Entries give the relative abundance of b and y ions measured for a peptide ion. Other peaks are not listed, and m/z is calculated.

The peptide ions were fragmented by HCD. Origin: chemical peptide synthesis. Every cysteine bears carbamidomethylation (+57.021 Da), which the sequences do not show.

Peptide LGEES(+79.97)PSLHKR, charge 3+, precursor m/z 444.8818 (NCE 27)
[171.113,15] b2;
[175.119,15] y1;
[220.640,1] y3^2;
[300.155,3] b3;
[303.214,6] y2;
[320.698,1] y5^2;
[369.224,22] y6^2;
[440.273,12] y3;
[452.724,5] y7^2;
[517.245,3] y8^2;
[553.357,5] y4;
[581.766,4] y9^2;
[610.277,100] y10^2;
[640.389,4] y5;
[737.442,18] y6;
[904.440,2] y7

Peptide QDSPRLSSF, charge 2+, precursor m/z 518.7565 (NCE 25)
[166.086,100] y1;
[244.093,29] b2;
[253.118,69] y2;
[331.125,11] b3;
[340.150,6] y3;
[353.698,12] y6^2;
[397.214,8] y7^2;
[436.217,8] b8^2;
[609.336,8] y5;
[697.363,4] b6;
[706.388,42] y6;
[784.395,12] b7;
[793.420,56] y7;
[871.427,17] b8;
[908.447,25] y8

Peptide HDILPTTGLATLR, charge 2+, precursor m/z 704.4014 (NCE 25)
[175.119,2] y1;
[253.093,32] b2;
[366.177,33] b3;
[465.274,2] y9^2;
[479.261,55] b4;
[576.314,1] b5;
[630.393,3] y6;
[731.441,2] y7;
[832.489,2] y8;
[929.541,100] y9;
[1042.625,30] y10;
[1155.710,30] y11;
[1270.737,17] y12

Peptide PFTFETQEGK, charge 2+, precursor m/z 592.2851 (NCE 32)
[147.113,19] y1;
[204.134,19] y2;
[245.128,55] b2;
[333.177,14] y3;
[346.176,20] b3;
[461.235,10] y4;
[493.245,3] b4;
[562.283,32] y5;
[622.287,5] b5;
[691.326,26] y6;
[723.335,2] b6;
[838.394,42] y7;
[851.393,2] b7;
[939.442,100] y8;
[980.436,1] b8;
[1086.510,41] y9

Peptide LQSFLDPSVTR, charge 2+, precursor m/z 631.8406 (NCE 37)
[175.119,5] y1;
[242.150,13] b2;
[276.167,2] y2;
[329.182,4] b3;
[462.267,1] y4;
[559.320,100] y5;
[674.347,6] y6;
[787.431,4] y7;
[934.499,4] y8;
[1021.531,18] y9

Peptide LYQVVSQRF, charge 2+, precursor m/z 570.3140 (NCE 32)
[166.086,1] y1;
[277.155,23] b2;
[318.677,3] y5^2;
[322.187,5] y2;
[405.213,34] b3;
[432.240,1] y7^2;
[450.246,11] y3;
[504.282,7] b4;
[537.278,66] y4;
[636.346,100] y5;
[735.415,88] y6;
[863.473,94] y7;
[1026.537,12] y8

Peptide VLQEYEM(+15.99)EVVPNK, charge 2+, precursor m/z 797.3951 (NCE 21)
[147.113,1] y1;
[213.160,4] b2;
[261.156,1] y2;
[341.218,6] b3;
[358.208,100] y3;
[457.277,19] y4;
[470.261,4] b4;
[556.345,2] y5;
[633.324,4] b5;
[685.388,2] y6;
[691.319,18] y11^2;
[747.861,3] y12^2;
[762.367,2] b6;
[832.423,4] y7;
[909.402,2] b7;
[961.466,7] y8;
[1038.445,6] b8;
[1124.529,8] y9;
[1137.513,22] b9;
[1236.582,47] b10;
[1253.572,9] y10;
[1381.630,3] y11

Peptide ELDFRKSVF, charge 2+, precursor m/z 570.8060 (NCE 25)
[166.086,100] y1;
[243.134,24] b2;
[265.155,21] y2;
[358.161,14] b3;
[392.229,52] y6^2;
[438.732,21] b7^2;
[449.743,45] y7^2;
[480.282,7] y4;
[488.267,97] b8^2;
[505.229,10] b4;
[506.285,69] y8^2;
[636.383,14] y5;
[661.330,7] b5;
[783.451,48] y6;
[789.425,28] b6;
[876.457,21] b7;
[898.478,100] y7;
[975.526,28] b8

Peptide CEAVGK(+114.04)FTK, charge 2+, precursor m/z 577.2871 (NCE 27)
[147.113,11] y1;
[248.160,7] y2;
[290.081,55] b2;
[361.118,69] b3;
[395.229,12] y3;
[397.232,3] y6^2;
[432.751,3] y7^2;
[460.186,14] b4;
[637.367,6] y4;
[694.388,93] y5;
[759.345,2] b6;
[793.457,53] y6;
[864.494,100] y7;
[906.414,4] b7;
[993.536,9] y8;
[1007.461,3] b8

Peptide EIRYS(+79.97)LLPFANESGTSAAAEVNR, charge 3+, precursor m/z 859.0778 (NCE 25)
[175.119,2] y1;
[289.162,9] y2;
[388.230,12] y3;
[399.235,3] b3;
[517.273,15] y4;
[526.762,3] b8^2;
[531.762,5] y11^2;
[588.310,36] y5;
[600.297,3] b9^2;
[635.815,6] b10^2;
[653.305,4] y13^2;
[659.347,55] y6;
[688.824,3] y14^2;
[692.837,7] b11^2;
[730.384,43] y7;
[757.358,25] b12^2;
[762.358,4] y15^2;
[800.874,9] b13^2;
[810.884,86] y16^2;
[817.416,46] y8;
[842.381,6] b6;
[879.909,11] b15^2;
[918.464,22] y9;
[923.425,3] b16^2;
[955.465,100] b7;
[958.943,6] b17^2;
[975.485,47] y10;
[994.462,6] b18^2;
[1062.517,50] y11;
[1094.502,5] b20^2;
[1191.560,8] y12;
[1199.586,12] b9;
[1270.623,15] b10;
[1305.603,9] y13;
[1376.640,3] y14;
[1384.666,6] b11;
[1513.709,4] b12